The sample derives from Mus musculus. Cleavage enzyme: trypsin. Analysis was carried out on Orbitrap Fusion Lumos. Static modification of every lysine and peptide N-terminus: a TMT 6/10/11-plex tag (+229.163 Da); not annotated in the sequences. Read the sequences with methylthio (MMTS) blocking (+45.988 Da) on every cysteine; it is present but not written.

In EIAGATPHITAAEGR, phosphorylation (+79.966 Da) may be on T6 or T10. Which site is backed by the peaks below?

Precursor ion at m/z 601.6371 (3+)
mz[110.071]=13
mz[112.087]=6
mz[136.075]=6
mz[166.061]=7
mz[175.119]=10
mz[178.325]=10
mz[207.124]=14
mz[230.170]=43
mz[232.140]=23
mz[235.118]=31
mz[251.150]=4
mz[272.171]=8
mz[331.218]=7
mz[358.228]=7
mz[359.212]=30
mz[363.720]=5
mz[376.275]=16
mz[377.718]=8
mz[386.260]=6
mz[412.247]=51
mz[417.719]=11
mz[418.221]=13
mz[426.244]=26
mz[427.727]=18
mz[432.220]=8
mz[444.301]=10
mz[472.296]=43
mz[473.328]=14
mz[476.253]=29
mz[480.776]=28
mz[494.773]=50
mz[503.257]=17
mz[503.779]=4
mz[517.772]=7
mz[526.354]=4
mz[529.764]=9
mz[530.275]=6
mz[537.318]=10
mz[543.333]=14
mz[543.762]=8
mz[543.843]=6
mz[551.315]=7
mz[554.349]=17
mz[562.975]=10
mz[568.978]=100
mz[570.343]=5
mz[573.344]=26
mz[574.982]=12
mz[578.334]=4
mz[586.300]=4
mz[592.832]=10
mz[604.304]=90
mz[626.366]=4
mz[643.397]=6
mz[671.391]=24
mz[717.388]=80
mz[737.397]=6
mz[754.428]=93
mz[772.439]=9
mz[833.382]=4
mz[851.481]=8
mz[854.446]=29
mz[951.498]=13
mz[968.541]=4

The modification sits at T6, so the peptide is EIAGAT[+79.9663]PHITAAEGR. The ion evidence from y9²⁺ at 476.253, y6 at 604.304 and y7 at 717.388 matches a modified T6 and not a modification on T10.

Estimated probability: 0.99
Ions assigned: 110.071 Imm-H | 112.087 Imm-R-NH3 | 175.119 y1 | 207.124 int PH-CO | 230.170 whole tag | 232.140 y2 | 235.118 int PH | 251.150 int HI | 331.218 a1 | 359.212 b1 | 427.727 y8²⁺ | 432.220 y4 | 444.301 a2 | 472.296 b2 | 476.253 y9²⁺ | 494.773 b8-H3PO4²⁺ | 503.257 y5 | 517.772 y10-H3PO4²⁺ | 543.333 b3 | 543.762 b8²⁺ | 551.315 b9-H3PO4²⁺ | 568.978 precursor-H3PO4³⁺ | 604.304 y6 | 643.397 a5 | 671.391 b5 | 717.388 y7 | 737.397 b13-H3PO4²⁺ | 754.428 b6-H3PO4 | 851.481 b7-H3PO4 | 854.446 y8 | 951.498 y9